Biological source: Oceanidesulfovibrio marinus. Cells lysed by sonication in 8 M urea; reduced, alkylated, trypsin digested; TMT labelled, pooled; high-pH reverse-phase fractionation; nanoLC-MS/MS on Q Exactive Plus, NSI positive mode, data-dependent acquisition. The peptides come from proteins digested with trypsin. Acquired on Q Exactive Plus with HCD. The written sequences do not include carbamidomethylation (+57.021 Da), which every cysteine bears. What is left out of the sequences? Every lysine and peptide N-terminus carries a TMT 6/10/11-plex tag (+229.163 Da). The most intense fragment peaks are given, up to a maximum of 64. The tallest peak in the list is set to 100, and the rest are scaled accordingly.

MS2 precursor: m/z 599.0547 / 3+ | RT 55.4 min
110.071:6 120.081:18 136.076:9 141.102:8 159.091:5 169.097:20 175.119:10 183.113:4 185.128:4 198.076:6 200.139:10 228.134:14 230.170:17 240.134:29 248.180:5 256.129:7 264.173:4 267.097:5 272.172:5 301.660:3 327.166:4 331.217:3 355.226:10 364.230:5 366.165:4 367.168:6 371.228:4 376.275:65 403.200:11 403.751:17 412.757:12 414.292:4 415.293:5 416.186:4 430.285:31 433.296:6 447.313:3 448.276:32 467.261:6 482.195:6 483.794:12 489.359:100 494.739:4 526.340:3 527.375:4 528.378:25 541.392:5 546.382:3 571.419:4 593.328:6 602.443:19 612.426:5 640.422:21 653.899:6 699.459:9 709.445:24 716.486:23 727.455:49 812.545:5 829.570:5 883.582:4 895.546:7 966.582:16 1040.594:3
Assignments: y2 489.36 | y1 376.28 | b5 727.46 | b2 430.29 | PAA internal 240.13 | b5-H2O 709.45 | y4 716.49 | b4 640.42 | PA internal 169.10 | y3 602.44 | whole tag 230.17 | b8 966.58 | LN internal 228.13 | LN-CO internal 200.14 | y4-NH3 699.46 | PA-CO internal 141.10 | b7 895.55 | SPA internal 256.13 | PAALN internal 467.26 | a4 612.43 | y5++ 415.29 | y5-NH3 812.55 | y5 829.57 | AL internal 185.13 | y6-NH3 883.58 | SPAA internal 327.17 | b1 331.22 | y8-NH3++ 526.34
First choice: TVPLSPAALNILK
Estimated confidence: near certain
Alternatives: none close
Mods: only the fixed ones; Monoisotopic mass: 1794.1385 Da; Mass error: +2.1 ppm; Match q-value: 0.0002; From protein: Site-specific integrase (E8L03_11365, A0ABX6NII1); Organism: Oceanidesulfovibrio marinus; Precursor neutral mass: 1794.142 Da; Order not shown by the fragments: P3-L4, P6-A7